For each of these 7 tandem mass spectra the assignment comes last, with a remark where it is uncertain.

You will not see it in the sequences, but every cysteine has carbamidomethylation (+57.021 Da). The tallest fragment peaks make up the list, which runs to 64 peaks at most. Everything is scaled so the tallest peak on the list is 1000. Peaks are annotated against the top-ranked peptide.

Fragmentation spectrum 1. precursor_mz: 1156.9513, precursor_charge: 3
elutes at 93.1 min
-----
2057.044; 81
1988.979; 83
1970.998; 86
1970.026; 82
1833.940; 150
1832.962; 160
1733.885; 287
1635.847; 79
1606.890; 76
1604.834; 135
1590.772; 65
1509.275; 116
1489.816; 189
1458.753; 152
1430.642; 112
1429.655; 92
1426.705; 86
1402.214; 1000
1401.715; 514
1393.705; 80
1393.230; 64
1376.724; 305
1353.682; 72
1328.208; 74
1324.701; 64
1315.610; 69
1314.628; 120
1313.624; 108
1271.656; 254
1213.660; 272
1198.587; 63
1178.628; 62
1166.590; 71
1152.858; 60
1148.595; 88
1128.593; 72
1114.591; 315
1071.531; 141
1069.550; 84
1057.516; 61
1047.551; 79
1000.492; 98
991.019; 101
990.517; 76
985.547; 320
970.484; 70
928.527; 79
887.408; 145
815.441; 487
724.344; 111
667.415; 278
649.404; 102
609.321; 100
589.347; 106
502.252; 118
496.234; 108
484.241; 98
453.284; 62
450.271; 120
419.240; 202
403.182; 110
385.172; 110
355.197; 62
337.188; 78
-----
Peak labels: 419.240 [y3] | 589.347 [y5] | 815.441 [y7] | 928.527 [y8] | 985.547 [y9] | 1114.591 [y10] | 1213.660 [y11] | 1376.724 [y12] | 1489.816 [y13] | 1604.834 [y14] | 1733.885 [y15] | 1832.962 [y16] | 1970.026 [y17] | 2057.044 [y18] | 1166.590 [y20^2] | 1271.656 [y22^2] | 1401.715 [y24^2] | 453.284 [b5] | 667.415 [b7] | 990.517 [b18^2] | 1128.593 [b20^2] | 337.188 [b4-17] | 649.404 [b7-18] | 355.197 [internal-GPVT] | 991.019 [b18^2 13C] | 1402.214 [y24^2 13C]
Peptide matches: {"AKGPVTIPYPLFQSHVEDLYVEGLPEGIPFR": 0.99}
Species: Homo sapiens | Order not shown by the fragments: A1-V5, T6-I7, P8-Y9, P10-L11, F12-Q13, P25-E26, G27-I28, P29-R31

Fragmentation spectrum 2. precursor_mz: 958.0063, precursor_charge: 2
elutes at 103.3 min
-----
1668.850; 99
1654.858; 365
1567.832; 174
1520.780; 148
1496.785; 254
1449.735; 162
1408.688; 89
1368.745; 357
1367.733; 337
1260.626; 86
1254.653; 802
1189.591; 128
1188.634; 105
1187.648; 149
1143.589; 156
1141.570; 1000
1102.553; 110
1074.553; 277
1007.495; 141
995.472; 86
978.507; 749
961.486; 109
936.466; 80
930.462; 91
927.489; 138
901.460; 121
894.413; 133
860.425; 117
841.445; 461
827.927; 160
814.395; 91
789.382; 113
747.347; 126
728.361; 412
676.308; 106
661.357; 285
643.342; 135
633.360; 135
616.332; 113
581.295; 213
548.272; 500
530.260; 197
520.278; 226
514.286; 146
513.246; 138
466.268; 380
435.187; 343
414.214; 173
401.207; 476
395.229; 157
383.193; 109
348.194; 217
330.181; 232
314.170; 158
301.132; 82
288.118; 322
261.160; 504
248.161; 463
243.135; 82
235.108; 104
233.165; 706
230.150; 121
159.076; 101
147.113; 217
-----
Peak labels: 147.113 [y1] | 248.161 [y2] | 395.229 [y3] | 466.268 [y4] | 581.295 [y5] | 728.361 [y6] | 841.445 [y7] | 978.507 [y8] | 1141.570 [y9] | 1254.653 [y10] | 1367.733 [y11] | 1496.785 [y12] | 1567.832 [y13] | 1654.858 [y14] | 827.927 [y14^2] | 901.460 [y15^2] | 261.160 [b2] | 348.194 [b3] | 548.272 [b5] | 661.357 [b6] | 1074.553 [b9] | 1187.648 [b10] | 1449.735 [b12] | 1520.780 [b13] | 230.150 [y2-18] | 961.486 [y8-17] | 330.181 [b3-18] | 530.260 [b5-18] | 643.342 [b6-18] | 233.165 [a2] | 520.278 [a5] | 633.360 [a6] | 159.076 [internal-SA] | 235.108 [internal-FS] | 243.135 [internal-EI] | 288.118 [internal-SAE] | 301.132 [internal-YH] | 314.170 [internal-AEI] | 414.214 [internal-IYH] | 435.187 [internal-FSAE] | 513.246 [internal-HLFD] | 1368.745 [y11 13C]
Peptide matches: {"IFSAEIIYHLFDAFTK": 0.99}
Species: Homo sapiens | Order not shown by the fragments: none

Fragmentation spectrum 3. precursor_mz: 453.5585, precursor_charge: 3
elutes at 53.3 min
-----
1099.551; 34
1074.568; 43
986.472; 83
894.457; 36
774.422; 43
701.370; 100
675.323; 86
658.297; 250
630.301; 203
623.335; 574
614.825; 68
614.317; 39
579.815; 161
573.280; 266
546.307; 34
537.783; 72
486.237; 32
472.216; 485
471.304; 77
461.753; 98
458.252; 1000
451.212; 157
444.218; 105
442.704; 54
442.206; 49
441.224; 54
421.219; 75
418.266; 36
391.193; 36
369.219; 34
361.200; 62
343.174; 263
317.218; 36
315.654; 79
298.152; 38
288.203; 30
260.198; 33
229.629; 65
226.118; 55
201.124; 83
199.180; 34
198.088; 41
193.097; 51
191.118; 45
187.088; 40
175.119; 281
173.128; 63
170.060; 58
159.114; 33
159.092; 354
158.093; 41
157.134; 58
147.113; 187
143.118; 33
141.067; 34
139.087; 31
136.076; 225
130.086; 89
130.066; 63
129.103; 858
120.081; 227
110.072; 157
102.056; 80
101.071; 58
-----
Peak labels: 175.119 [y1] | 361.200 [y2] | 458.252 [y3] | 229.629 [y3^2] | 573.280 [y4] | 701.370 [y5] | 343.174 [b3] | 472.216 [b4] | 658.297 [b5] | 451.212 [b7^2] | 158.093 [y1-17] | 441.224 [y3-17] | 442.206 [b7-18^2] | 442.704 [b7-17^2] | 444.218 [a4] | 630.301 [a5] | 102.056 [E immonium] | 159.092 [W immonium]
Peptide matches: {"RADEWKDPWR": 0.99}
Species: Homo sapiens | Order not shown by the fragments: R1-D3

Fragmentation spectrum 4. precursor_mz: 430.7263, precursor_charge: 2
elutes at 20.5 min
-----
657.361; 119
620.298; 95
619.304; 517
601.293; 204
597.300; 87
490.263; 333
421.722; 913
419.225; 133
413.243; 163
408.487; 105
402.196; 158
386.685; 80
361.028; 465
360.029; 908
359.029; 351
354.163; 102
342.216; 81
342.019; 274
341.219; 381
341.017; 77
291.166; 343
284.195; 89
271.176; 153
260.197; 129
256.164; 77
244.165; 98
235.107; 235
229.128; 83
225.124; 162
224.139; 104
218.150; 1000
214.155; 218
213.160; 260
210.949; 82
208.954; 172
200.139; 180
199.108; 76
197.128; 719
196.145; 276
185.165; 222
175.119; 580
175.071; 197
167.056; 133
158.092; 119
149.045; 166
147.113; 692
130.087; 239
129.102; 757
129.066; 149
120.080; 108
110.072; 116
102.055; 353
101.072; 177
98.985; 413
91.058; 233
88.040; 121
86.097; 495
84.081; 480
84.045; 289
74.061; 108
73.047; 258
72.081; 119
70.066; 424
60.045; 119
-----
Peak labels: 147.113 [y1] | 291.166 [y3] | 419.225 [y4] | 490.263 [y5] | 619.304 [y6] | 129.102 [y1-18] | 130.087 [y1-17] | 402.196 [y4-17] | 601.293 [y6-18] | 224.139 [b2-18] | 225.124 [b2-17] | 354.163 [b3-17] | 101.072 [a1] | 214.155 [a2] | 421.722 [precursor-18^2] | 60.045 [S immonium] | 84.045 [E-18 immonium] | 84.081 [K-17 immonium] | 86.097 [L/I immonium] | 102.055 [E immonium]
Peptide matches: {"QIEAQGSK": 0.99}
Species: Homo sapiens | Order not shown by the fragments: Q1-I2, G6-S7

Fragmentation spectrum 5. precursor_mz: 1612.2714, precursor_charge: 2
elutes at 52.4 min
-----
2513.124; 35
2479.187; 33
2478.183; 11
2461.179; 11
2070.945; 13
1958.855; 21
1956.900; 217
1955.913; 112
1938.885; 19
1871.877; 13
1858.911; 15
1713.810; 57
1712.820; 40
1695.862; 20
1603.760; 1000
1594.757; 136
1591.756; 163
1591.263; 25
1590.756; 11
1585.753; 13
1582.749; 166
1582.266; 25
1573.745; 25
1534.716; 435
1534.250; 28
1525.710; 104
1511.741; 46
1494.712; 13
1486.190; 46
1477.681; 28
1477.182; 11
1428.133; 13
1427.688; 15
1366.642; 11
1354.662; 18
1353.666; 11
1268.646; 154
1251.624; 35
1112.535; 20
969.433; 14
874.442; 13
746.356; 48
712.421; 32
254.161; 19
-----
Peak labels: 712.421 [y6] | 1268.646 [y12] | 1511.741 [y15] | 2478.183 [y24] | 254.161 [b2] | 746.356 [b6] | 1353.666 [b12] | 1712.820 [b15] | 1955.913 [b18] | 1251.624 [y12-17] | 1366.642 [y13-17] | 1494.712 [y15-17] | 2461.179 [y24-17] | 1477.182 [y28-17^2] | 1525.710 [y29-17^2] | 1938.885 [b18-17] | 969.433 [b18-18^2] | 1603.760 [precursor-17^2] | 1354.662 [b12 13C] | 1477.681 [y28-17^2 13C] | 1713.810 [b15 13C]
Peptide matches: {"RPQYSNPPVQGEVMEGADNQGAGEQGRPVR": 0.60, "none of these": 0.40}

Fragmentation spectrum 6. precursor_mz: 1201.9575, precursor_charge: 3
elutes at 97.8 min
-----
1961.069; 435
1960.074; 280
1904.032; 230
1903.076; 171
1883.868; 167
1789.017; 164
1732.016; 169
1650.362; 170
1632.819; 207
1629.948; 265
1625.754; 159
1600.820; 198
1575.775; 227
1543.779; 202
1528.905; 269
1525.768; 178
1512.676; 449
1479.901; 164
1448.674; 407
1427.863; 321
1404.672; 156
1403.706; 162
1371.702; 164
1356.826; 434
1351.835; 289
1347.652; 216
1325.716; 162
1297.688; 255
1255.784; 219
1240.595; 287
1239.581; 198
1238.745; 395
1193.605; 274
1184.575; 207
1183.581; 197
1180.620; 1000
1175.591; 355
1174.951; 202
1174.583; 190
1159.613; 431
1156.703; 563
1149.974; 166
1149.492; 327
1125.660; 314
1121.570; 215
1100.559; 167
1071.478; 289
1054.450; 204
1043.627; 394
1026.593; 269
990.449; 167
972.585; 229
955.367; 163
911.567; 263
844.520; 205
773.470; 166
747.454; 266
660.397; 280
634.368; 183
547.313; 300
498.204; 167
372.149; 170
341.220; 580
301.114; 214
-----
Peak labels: 498.204 [y4] | 1054.450 [y9] | 1239.581 [y11] | 1512.676 [y14] | 1625.754 [y15] | 1883.868 [y17] | 1183.581 [y21^2] | 1403.706 [y25^2] | 1575.775 [y28^2] | 341.220 [b3] | 911.567 [b8] | 1026.593 [b9] | 1125.660 [b10] | 1238.745 [b11] | 1351.835 [b12] | 1479.901 [b13] | 1448.674 [y14-64] | 990.449 [y18-17^2] | 1174.583 [y21-18^2] | 1371.702 [y25-64^2] | 1961.069 [b17-18] | 1240.595 [y11 13C]
Peptide matches: {"IQVLTDKIDVLLQQIEELGSEGKVEEAQGM[Oxidation]M[Oxidation]K": 0.90}
Species: Homo sapiens | Order not shown by the fragments: I1-V3, T5-K7, Q14-I15, G19-E21, G22-K23, V24-Q28, G29-K32

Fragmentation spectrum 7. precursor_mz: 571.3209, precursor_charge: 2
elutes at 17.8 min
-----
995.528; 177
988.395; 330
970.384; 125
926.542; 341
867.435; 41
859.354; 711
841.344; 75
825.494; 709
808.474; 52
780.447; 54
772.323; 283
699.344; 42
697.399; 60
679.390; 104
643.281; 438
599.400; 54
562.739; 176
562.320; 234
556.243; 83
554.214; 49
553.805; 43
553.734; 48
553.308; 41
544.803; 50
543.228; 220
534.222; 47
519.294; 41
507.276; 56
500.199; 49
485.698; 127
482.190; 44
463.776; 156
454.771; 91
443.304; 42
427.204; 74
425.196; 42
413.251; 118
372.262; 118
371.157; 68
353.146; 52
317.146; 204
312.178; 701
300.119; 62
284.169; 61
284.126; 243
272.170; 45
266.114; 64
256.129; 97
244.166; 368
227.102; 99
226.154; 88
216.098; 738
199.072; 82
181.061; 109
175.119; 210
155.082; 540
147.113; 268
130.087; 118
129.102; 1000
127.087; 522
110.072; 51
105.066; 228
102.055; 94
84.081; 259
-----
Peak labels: 147.113 [y1] | 599.400 [y5] | 825.494 [y7] | 413.251 [y7^2] | 926.542 [y8] | 463.776 [y8^2] | 216.098 [b2] | 317.146 [b3] | 699.344 [b6] | 867.435 [b8] | 995.528 [b9] | 129.102 [y1-18] | 130.087 [y1-17] | 808.474 [y7-17] | 454.771 [y8-18^2] | 519.294 [y9-17^2] | 199.072 [b2-17] | 300.119 [b3-17] | 562.320 [precursor-18^2] | 679.390 [internal-PERPAK] | 84.081 [K-17 immonium] | 102.055 [E immonium]
Peptide matches: {"SQTPERPAKK": 0.99}
Order not shown by the fragments: S1-Q2, P4-E5, P7-A8

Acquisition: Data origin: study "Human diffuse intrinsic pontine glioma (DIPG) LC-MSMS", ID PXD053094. Sample from Homo sapiens. The proteins had been digested by trypsin. Note that the data were acquired on Q Exactive HF with HCD fragmentation.